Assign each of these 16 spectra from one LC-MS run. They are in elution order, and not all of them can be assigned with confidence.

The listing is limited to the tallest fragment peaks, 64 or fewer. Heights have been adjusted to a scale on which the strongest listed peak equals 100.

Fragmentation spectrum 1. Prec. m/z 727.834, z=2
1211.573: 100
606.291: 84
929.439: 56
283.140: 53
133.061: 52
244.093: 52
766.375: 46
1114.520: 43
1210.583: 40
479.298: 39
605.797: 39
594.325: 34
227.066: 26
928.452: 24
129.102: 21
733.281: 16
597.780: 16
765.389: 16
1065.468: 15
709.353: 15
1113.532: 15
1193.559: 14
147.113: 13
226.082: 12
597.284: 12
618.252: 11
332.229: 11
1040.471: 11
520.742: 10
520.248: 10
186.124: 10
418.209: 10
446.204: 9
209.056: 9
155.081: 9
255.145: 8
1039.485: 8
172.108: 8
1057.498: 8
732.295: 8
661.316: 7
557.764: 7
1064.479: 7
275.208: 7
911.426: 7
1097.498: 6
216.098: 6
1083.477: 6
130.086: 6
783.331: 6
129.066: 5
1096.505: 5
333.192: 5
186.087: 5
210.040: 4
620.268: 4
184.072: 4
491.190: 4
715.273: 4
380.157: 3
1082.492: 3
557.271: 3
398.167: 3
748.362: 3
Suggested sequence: DQPGQYGN(+0.98)DFGKK (confident, 99%)
Backbone bonds with an ion: 11 of 12 | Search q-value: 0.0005 | Protein: Hypothetical lipoprotein (Fjoh_3186, A5FF13) | Protein's organism: Flavobacterium johnsoniae
Marked peaks: 129.102 y(1)-H2O; 130.086 y(1)-NH3; 147.113 y(1); 155.081 internal-PG; 186.087 internal-GQ; 186.124 internal-GK; 216.098 a(2); 226.082 b(2)-H2O; 227.066 b(2)-NH3; 244.093 b(2); 275.208 y(2); 283.140 internal-QPG; 332.229 y(3); 333.192 internal-FGK; 380.157 b(4)-H2O; 398.167 b(4); 446.204 internal-PGQY; 479.298 y(4); 520.248 y(9)-H2O^2; 520.742 y(9)-NH3^2; 557.764 y(10)^2; 594.325 y(5); 597.284 y(11)-H2O^2; 597.780 y(11)-NH3^2; 606.291 y(11)^2; 618.252 internal-PGQYGN(+0.98); 661.316 y(12)-H2O^2; 709.353 y(6); 748.362 y(7)-H2O; 766.375 y(7); 911.426 y(8)-H2O; 929.439 y(8); 1039.485 y(9)-H2O; 1040.471 y(9)-NH3; 1057.498 y(9); 1096.505 y(10)-H2O; 1097.498 y(10)-NH3; 1114.520 y(10); 1193.559 y(11)-H2O; 1211.573 y(11)

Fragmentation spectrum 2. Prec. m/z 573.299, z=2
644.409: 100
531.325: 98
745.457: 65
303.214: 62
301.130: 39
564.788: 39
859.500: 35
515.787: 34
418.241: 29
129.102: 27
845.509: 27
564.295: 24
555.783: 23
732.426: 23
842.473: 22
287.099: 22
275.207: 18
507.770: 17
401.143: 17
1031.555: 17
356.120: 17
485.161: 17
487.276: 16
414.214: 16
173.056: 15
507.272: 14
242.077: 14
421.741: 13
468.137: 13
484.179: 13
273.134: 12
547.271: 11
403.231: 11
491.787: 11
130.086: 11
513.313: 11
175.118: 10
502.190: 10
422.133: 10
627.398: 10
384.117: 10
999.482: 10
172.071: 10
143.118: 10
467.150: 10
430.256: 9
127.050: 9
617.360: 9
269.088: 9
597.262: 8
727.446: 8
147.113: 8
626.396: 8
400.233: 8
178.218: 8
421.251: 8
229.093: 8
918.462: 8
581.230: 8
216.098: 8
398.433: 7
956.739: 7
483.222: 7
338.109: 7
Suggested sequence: N(+0.98)GNNTILDRK (confident, 99%)
Backbone bonds with an ion: 9 of 9 | Protein: Secretion system C-terminal sorting domain-containing protein (Fjoh_1188, A5FKP5) | Protein's organism: Flavobacterium johnsoniae
Marked peaks: 129.102 y(1)-H2O; 130.086 y(1)-NH3; 147.113 y(1); 172.071 internal-GN; 173.056 b(2); 216.098 internal-NT; 229.093 internal-NN; 269.088 b(3)-H2O; 287.099 b(3); 303.214 y(2); 384.117 b(4)-NH3; 400.233 y(3)-H2O; 401.143 b(4); 418.241 y(3); 421.251 y(7)-H2O^2; 421.741 y(7)-NH3^2; 430.256 y(7)^2; 484.179 b(5)-H2O; 485.161 b(5)-NH3; 487.276 y(8)^2; 502.190 b(5); 507.272 y(9)-NH3^2; 507.770 y(9)-NH3^2 M+1; 513.313 y(4)-H2O; 515.787 y(9)^2; 531.325 y(4); 564.295 p-H2O^2; 564.788 p-NH3^2; 597.262 b(6)-H2O; 626.396 y(5)-H2O; 644.409 y(5); 727.446 y(6)-H2O; 745.457 y(6); 842.473 y(7)-NH3; 859.500 y(7); 999.482 b(9)

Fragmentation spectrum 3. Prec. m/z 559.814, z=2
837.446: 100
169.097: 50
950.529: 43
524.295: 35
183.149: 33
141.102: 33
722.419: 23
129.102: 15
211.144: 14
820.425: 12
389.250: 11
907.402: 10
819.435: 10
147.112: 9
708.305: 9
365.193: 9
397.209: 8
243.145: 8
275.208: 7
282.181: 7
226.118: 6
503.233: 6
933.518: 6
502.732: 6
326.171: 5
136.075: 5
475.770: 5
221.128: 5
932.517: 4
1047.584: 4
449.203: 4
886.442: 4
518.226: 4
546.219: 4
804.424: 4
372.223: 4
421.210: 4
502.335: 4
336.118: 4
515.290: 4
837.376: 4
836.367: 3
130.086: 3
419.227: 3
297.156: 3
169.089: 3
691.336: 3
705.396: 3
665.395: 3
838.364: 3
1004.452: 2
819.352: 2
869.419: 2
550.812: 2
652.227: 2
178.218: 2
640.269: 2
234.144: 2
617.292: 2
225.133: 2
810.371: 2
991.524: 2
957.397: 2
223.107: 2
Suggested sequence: APIN(+0.98)GYINKK (confident, 99%)
Backbone bonds with an ion: 9 of 9 | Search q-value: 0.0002 | Protein: Efflux transporter, RND family, MFP subunit (Fjoh_1267, A5FKH6) | Protein's organism: Flavobacterium johnsoniae
Marked peaks: 129.102 y(1)-H2O; 130.086 y(1)-NH3; 136.075 imm(Y); 141.102 a(2); 147.112 y(1); 169.097 b(2); 183.149 internal-PI-CO; 211.144 internal-PI; 243.145 internal-NK; 275.208 y(2); 282.181 b(3); 326.171 internal-PIN(+0.98); 336.118 internal-N(+0.98)GY; 372.223 y(3)-NH3; 389.250 y(3); 397.209 b(4); 419.227 y(7)^2; 449.203 internal-IN(+0.98)GY; 475.770 y(8)^2; 502.335 y(4); 524.295 y(9)^2; 550.812 p-H2O^2; 617.292 b(6); 665.395 y(5); 705.396 y(6)-NH3; 722.419 y(6); 820.425 y(7)-NH3; 837.446 y(7); 950.529 y(8); 1047.584 y(9)

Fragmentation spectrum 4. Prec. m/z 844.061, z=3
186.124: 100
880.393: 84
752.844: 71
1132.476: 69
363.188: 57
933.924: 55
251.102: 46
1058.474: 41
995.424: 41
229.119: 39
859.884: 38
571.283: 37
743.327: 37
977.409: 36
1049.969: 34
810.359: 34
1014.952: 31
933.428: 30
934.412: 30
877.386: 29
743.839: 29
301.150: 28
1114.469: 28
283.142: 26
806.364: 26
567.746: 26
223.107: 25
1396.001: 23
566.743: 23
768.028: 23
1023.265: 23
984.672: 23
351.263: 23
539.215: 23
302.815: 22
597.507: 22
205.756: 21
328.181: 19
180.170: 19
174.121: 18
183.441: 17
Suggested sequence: IDGKSYFVDGTTIHDHGDAHSEK selected as M+1 (confident, 99%)
Backbone bonds with an ion: 13 of 22 | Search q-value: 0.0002 | Protein: Glutaminyl-tRNA synthetase (Fjoh_1741, A5FJ48) | Protein's organism: Flavobacterium johnsoniae
Marked peaks: 186.124 internal-GK; 223.107 internal-SY-CO; 229.119 b(2); 251.102 internal-SY; 301.150 internal-DGK; 363.188 y(3); 566.743 y(10)^2; 571.283 y(5); 743.327 y(7); 743.839 y(14)-H2O^2; 752.844 y(14)^2; 810.359 y(15)^2; 859.884 y(16)^2; 880.393 y(8); 933.428 y(17)^2; 933.924 y(17)^2 M+1; 977.409 y(9)-H2O; 995.424 y(9); 1014.952 y(18)^2; 1049.969 y(19)-NH3^2; 1058.474 y(19)^2; 1114.469 y(10)-H2O; 1132.476 y(10)

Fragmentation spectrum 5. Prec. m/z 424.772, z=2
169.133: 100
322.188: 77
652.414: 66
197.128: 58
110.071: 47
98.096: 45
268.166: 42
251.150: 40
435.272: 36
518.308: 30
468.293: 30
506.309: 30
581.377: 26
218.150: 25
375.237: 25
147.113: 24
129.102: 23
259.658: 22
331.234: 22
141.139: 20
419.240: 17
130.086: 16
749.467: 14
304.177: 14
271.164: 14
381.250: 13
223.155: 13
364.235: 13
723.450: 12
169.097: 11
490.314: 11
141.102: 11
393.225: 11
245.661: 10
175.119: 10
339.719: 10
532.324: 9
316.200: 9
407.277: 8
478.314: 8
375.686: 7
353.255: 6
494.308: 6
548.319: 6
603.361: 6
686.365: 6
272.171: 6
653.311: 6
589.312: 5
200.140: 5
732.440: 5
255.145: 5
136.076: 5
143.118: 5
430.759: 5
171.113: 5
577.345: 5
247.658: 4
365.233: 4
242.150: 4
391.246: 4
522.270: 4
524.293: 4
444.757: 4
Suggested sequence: (+26.02)-VAALHLAK (tentative, 40%)
Marked peaks: 98.096 a(1); 110.071 imm(H); 129.102 y(1)-H2O; 130.086 y(1)-NH3; 147.113 y(1); 169.133 a(2); 197.128 b(2); 200.140 y(2)-H2O; 218.150 y(2); 223.155 internal-LH-CO; 251.150 internal-LH; 259.658 b(5)^2; 268.166 b(3); 316.200 b(6)^2; 322.188 internal-ALH; 331.234 y(3); 353.255 a(4); 364.235 internal-LHL; 381.250 b(4); 393.225 internal-AALH; 435.272 internal-ALHL; 468.293 y(4); 490.314 a(5); 518.308 b(5); 581.377 y(5); 652.414 y(6); 723.450 y(7)

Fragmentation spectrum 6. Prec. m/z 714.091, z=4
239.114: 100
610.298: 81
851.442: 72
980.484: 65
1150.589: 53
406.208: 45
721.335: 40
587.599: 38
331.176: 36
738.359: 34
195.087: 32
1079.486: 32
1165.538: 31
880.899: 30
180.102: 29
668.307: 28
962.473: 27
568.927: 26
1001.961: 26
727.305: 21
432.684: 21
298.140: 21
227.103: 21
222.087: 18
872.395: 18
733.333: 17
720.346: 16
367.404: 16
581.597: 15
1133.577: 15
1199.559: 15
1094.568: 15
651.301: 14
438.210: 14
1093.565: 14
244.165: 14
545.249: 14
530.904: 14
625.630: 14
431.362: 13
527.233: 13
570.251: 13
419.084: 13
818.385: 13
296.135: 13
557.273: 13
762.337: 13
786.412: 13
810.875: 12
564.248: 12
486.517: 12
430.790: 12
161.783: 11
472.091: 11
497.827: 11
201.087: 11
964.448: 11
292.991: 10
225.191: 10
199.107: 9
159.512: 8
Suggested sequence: THGAASSDHVDKEPEAAGLELQGFGW(+15.99)K (leaning, 75%)
Marked peaks: 195.087 internal-HG; 199.107 internal-EP-CO; 201.087 internal-EA; 227.103 internal-EP; 239.114 b(2); 296.135 b(3); 298.140 internal-PEA; 331.176 y(2)-H2O; 406.208 y(3); 432.684 b(9)^2; 438.210 b(5); 587.599 b(18)^3; 610.298 y(5); 668.307 b(13)^2; 721.335 y(6)-NH3; 727.305 b(8); 738.359 y(6); 851.442 y(7); 880.899 b(18)^2; 962.473 y(8)-H2O; 980.484 y(8); 1001.961 b(20)^2; 1093.565 y(9); 1094.568 y(9) M+1; 1150.589 y(10); 1199.559 y(22)-H2O^2

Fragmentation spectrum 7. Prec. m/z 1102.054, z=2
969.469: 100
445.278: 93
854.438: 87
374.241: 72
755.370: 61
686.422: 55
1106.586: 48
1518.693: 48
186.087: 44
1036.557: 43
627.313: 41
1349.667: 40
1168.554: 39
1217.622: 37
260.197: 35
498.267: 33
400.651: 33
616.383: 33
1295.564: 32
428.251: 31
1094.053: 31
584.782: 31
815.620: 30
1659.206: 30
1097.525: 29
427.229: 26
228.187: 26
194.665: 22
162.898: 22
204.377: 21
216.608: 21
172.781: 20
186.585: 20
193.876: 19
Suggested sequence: (+26.02)-KGTNAEGAVDQASFDAGIANIK (tentative, 45%)
Marked peaks: 186.087 internal-NA; 260.197 y(2); 374.241 y(3); 427.229 b(4); 428.251 y(4)-NH3; 445.278 y(4); 498.267 b(5); 584.782 b(12)^2; 627.313 b(6); 686.422 y(7); 755.370 b(8); 854.438 b(9); 969.469 b(10); 1097.525 b(11); 1106.586 y(11); 1168.554 b(12); 1217.622 y(12)-NH3; 1349.667 y(13)

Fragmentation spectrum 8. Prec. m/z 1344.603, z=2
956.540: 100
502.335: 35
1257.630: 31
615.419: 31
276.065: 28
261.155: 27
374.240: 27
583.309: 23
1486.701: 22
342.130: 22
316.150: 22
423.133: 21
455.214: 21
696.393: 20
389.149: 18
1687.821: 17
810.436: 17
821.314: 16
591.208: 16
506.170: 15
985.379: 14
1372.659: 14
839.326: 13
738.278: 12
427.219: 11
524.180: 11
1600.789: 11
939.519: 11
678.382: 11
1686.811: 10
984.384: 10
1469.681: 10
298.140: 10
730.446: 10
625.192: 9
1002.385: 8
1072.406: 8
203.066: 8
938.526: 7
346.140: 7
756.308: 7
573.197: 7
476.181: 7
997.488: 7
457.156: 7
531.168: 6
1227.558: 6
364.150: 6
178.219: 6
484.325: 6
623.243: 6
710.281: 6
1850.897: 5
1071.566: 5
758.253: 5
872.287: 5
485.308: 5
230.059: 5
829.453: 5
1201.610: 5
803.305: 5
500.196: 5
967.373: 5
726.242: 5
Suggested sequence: SDIC(+57.02)DFTYSINN(+0.98)GEDPEDIKINK (confident, 99%)
Backbone bonds with an ion: 17 of 22 | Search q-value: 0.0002 | Protein: YD repeat protein (Fjoh_0606, A5FMC0) | Protein's organism: Flavobacterium johnsoniae
Marked peaks: 203.066 b(2); 261.155 y(2); 276.065 internal-C(+57.02)D; 298.140 b(3)-H2O; 316.150 b(3); 342.130 internal-EDP; 346.140 internal-DFT-H2O; 364.150 internal-DFT; 374.240 y(3); 389.149 internal-DIC(+57.02); 423.133 internal-C(+57.02)DF; 455.214 internal-PEDI; 457.156 internal-DPED; 476.181 b(4); 484.325 y(4)-H2O; 485.308 y(4)-NH3; 502.335 y(4); 524.180 internal-C(+57.02)DFT; 573.197 b(5)-H2O; 583.309 internal-PEDIK; 591.208 b(5); 615.419 y(5); 696.393 internal-PEDIKI; 710.281 a(6); 730.446 y(6); 738.278 b(6); 821.314 b(7)-H2O; 839.326 b(7); 938.526 y(8)-H2O; 939.519 y(8)-NH3; 956.540 y(8); 984.384 b(8)-H2O; 1002.385 b(8); 1071.566 y(9); 1257.630 y(11); 1372.659 y(12); 1469.681 y(13)-NH3; 1486.701 y(13); 1686.811 y(15); 1687.821 y(15) M+1

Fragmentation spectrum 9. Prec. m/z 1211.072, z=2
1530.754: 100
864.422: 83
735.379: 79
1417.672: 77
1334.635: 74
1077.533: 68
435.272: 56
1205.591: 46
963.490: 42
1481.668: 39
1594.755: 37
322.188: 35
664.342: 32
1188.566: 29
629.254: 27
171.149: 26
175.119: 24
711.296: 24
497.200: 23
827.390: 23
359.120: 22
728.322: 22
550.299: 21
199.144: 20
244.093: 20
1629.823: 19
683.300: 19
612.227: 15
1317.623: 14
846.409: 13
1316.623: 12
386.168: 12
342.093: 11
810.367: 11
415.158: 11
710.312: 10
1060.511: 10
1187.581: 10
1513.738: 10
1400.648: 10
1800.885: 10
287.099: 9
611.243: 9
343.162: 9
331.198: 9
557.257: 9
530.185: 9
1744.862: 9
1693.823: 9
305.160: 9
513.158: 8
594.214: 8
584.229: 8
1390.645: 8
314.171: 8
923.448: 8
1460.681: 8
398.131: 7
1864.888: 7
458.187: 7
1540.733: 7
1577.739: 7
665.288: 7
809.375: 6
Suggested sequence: VVDQN(+0.98)GNVLM(+15.99)EQNVEANDIFR (fairly confident, 95%)
Backbone bonds with an ion: 17 of 20 | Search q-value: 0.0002 | Protein: Isocitrate dehydrogenase [NADP] (Fjoh_2181, A5FHV4) | Protein's organism: Flavobacterium johnsoniae
Marked peaks: 171.149 a(2); 175.119 y(1); 199.144 b(2); 244.093 internal-DQ; 287.099 internal-N(+0.98)GN; 305.160 y(2)-NH3; 314.171 b(3); 322.188 y(2); 343.162 internal-VDQ; 359.120 internal-DQN(+0.98); 386.168 internal-N(+0.98)GNV; 415.158 internal-QN(+0.98)GN; 435.272 y(3); 458.187 internal-VDQN(+0.98); 550.299 y(4); 557.257 b(5); 664.342 y(5); 710.312 b(7)-H2O; 711.296 b(7)-NH3; 728.322 b(7); 735.379 y(6); 809.375 b(8)-H2O; 810.367 b(8)-NH3; 827.390 b(8); 846.409 y(7)-H2O; 864.422 y(7); 923.448 b(9)-NH3; 963.490 y(8); 1060.511 y(9)-NH3; 1077.533 y(9); 1187.581 y(10)-H2O; 1188.566 y(10)-NH3; 1205.591 y(10); 1316.623 y(11)-H2O; 1317.623 y(11)-H2O M+1; 1334.635 y(11); 1417.672 y(12)-CH4SO; 1481.668 y(12); 1530.754 y(13)-CH4SO; 1577.739 y(13)-NH3; 1594.755 y(13); 1629.823 y(14)-CH4SO; 1693.823 y(14); 1800.885 y(16)-CH4SO; 1864.888 y(16)

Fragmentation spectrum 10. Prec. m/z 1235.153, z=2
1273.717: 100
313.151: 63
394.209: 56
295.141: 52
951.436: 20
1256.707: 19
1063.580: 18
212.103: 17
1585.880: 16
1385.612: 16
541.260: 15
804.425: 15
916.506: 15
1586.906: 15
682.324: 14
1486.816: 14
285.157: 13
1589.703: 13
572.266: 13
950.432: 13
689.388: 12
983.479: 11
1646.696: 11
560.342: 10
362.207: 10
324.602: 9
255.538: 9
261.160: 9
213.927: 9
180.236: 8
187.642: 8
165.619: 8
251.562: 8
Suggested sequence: (+26.02)-NATVETGANVNVPLFINEGDKIK (tentative, 40%)
Marked peaks: 212.103 b(2); 261.160 internal-LF; 285.157 a(3); 295.141 b(3)-H2O; 313.151 b(3); 394.209 b(4)-H2O; 541.260 b(5); 560.342 y(5); 689.388 y(6); 916.506 y(8); 983.479 b(10); 1063.580 y(9); 1256.707 y(11)-NH3; 1273.717 y(11); 1486.816 y(13); 1585.880 y(14)

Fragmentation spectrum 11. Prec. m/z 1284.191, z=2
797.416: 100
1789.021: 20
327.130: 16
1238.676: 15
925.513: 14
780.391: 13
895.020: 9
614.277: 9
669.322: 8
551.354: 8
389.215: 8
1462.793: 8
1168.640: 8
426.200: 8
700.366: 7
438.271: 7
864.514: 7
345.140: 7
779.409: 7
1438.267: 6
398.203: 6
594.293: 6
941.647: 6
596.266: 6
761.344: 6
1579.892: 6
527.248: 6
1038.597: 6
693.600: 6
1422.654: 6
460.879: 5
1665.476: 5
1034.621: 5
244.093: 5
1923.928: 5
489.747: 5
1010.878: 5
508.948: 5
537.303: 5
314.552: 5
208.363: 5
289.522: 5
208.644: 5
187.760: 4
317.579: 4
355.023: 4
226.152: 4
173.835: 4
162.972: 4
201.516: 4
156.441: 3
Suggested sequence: ENTVTSFPLVQIAEIKPPVDANGK (fairly confident, 90%)
Backbone bonds with an ion: 9 of 23 | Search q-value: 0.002 | Protein: LVIVD repeat protein (Fjoh_2960, A5FFN4) | Protein's organism: Flavobacterium johnsoniae
Marked peaks: 244.093 b(2); 327.130 b(3)-H2O; 345.140 b(3); 389.215 y(4); 426.200 b(4)-H2O; 438.271 internal-PLVQ; 527.248 b(5)-H2O; 551.354 internal-PLVQI; 594.293 internal-PPVDAN; 614.277 b(6)-H2O; 700.366 y(7); 761.344 b(7)-H2O; 779.409 y(8)-H2O; 780.391 y(8)-NH3; 797.416 y(8); 895.020 y(17)^2; 925.513 y(9); 1038.597 y(10); 1238.676 y(12); 1462.793 y(14)-NH3; 1789.021 y(17)

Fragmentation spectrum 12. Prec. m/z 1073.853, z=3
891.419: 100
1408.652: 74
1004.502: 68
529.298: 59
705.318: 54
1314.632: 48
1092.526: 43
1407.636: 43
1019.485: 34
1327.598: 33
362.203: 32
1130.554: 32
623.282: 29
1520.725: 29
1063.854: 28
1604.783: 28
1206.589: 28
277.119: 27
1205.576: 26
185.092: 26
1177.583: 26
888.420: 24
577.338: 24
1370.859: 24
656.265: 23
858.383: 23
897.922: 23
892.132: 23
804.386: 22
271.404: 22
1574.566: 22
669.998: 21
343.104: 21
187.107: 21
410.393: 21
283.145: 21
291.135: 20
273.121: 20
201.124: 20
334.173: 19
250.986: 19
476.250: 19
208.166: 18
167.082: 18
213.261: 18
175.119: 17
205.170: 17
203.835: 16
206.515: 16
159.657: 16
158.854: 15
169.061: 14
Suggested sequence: ESSYRPEGLSVSDLSQGIYFLSVNN(+0.98)NGASK (tentative, 40%) or ESSYRPEGLSVSDLSQGIYFLSVNNN(+0.98)GASK (doubtful, 25%) or ESSYRPEGLSVSDLSQGIYFLSVN(+0.98)NNGASK (doubtful, 20%)
The doubt is over which residue is modified.
Protein: Secretion system C-terminal sorting domain-containing protein (Fjoh_3855, A5FD52) | Protein's organism: Flavobacterium johnsoniae
Marked peaks for the leading candidate: 187.107 internal-SV; 201.124 internal-LS; 273.121 internal-SQG; 362.203 y(4); 476.250 y(5); 623.282 b(5); 705.318 y(7); 804.386 y(8); 888.420 b(17)-NH3^2; 891.419 y(9); 1004.502 y(10); 1019.485 b(9); 1092.526 y(21)-NH3^2; 1177.583 y(23)-NH3^2; 1205.576 b(11); 1206.589 b(11) M+1; 1314.632 y(12); 1407.636 b(13); 1520.725 b(14)

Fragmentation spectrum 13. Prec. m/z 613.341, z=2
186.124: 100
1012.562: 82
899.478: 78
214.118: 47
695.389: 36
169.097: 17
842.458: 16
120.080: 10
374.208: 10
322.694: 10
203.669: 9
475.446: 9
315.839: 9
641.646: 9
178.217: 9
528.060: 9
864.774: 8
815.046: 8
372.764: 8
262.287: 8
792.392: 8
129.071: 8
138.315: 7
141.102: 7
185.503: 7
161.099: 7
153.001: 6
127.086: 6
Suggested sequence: NVLGFPYIFR (fairly confident, 90%)
Backbone bonds with an ion: 4 of 9 | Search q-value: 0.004
Marked peaks: 120.080 imm(F); 186.124 a(2); 214.118 b(2); 374.208 internal-PYI; 695.389 y(5); 842.458 y(6); 899.478 y(7); 1012.562 y(8)

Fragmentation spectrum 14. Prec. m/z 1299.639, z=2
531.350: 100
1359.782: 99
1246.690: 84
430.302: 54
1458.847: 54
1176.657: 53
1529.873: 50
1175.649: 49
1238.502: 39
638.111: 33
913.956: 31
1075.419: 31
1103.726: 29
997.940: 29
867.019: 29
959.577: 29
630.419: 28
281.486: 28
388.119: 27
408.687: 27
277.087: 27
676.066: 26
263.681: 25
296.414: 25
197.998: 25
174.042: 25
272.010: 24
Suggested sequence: FGSNQEM(+15.99)EEAVLASESELVTVALK selected as M+1 (fairly confident, 90%)
Backbone bonds with an ion: 9 of 23 | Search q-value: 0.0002 | Protein: Thiazole synthase (thiG, A5FJJ0) | Protein's organism: Flavobacterium johnsoniae
Marked peaks: 277.087 internal-EM(+15.99); 430.302 y(4); 531.350 y(5); 630.419 y(6); 959.577 y(9); 1175.649 y(11); 1176.657 y(11) M+1; 1238.502 b(11); 1246.690 y(12); 1359.782 y(13); 1458.847 y(14); 1529.873 y(15)

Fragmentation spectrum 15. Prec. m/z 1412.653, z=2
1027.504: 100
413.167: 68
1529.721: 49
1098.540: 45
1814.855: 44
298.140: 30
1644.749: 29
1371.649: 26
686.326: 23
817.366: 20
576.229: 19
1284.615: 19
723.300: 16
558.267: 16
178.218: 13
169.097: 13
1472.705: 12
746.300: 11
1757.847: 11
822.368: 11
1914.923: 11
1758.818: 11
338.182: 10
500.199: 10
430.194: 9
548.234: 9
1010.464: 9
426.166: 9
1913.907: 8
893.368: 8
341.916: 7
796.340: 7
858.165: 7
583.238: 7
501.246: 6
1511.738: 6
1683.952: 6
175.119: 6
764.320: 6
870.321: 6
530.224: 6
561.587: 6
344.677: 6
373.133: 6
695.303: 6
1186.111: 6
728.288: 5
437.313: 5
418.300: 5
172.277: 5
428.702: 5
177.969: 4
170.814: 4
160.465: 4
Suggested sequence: TSPAEDYFVGLDGTSWAPIMGAGYYR (confident, 99%)
Backbone bonds with an ion: 16 of 25 | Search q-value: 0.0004 | Protein: Predicted carbohydrate binding protein (Fjoh_4174, A5FC88) | Protein's organism: Flavobacterium johnsoniae
Marked peaks: 169.097 internal-PA; 175.119 y(1); 298.140 internal-PAE; 338.182 y(2); 413.167 internal-PAED; 426.166 internal-DYF; 501.246 y(3); 558.267 y(4); 576.229 internal-PAEDY; 583.238 b(6)-H2O; 686.326 y(6); 723.300 internal-PAEDYF; 746.300 b(7)-H2O; 817.366 y(7); 893.368 b(8)-H2O; 1027.504 y(9); 1098.540 y(10); 1284.615 y(11); 1371.649 y(12); 1472.705 y(13); 1529.721 y(14); 1644.749 y(15); 1757.847 y(16); 1814.855 y(17); 1913.907 y(18); 1914.923 y(18) M+1

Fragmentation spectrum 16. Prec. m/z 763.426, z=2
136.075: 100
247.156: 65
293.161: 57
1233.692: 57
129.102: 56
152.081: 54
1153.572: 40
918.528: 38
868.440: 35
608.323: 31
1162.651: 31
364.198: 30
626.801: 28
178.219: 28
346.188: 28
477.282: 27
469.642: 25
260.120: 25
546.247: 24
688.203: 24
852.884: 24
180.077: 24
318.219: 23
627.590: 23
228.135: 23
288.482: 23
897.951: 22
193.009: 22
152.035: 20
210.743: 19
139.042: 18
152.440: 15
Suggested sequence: (+42.01)-HLALMPYVADLLK (leaning, 65%)
Marked peaks: 129.102 y(1)-H2O; 136.075 imm(Y); 152.081 a(1); 180.077 b(1); 293.161 b(2); 346.188 b(3)-H2O; 364.198 b(3); 477.282 b(4); 608.323 b(5); 868.440 b(7); 918.528 y(8); 1153.572 b(10); 1162.651 y(10); 1233.692 y(11)

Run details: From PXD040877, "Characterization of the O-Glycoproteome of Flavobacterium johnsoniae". Taxonomy: Flavobacterium johnsoniae UW101. Recorded for this sample: strain: UW101; extract: SDS-PAGE gel bands, trypsin digest. The enzyme used for digestion was trypsin. Acquisition was done on Orbitrap Fusion Lumos.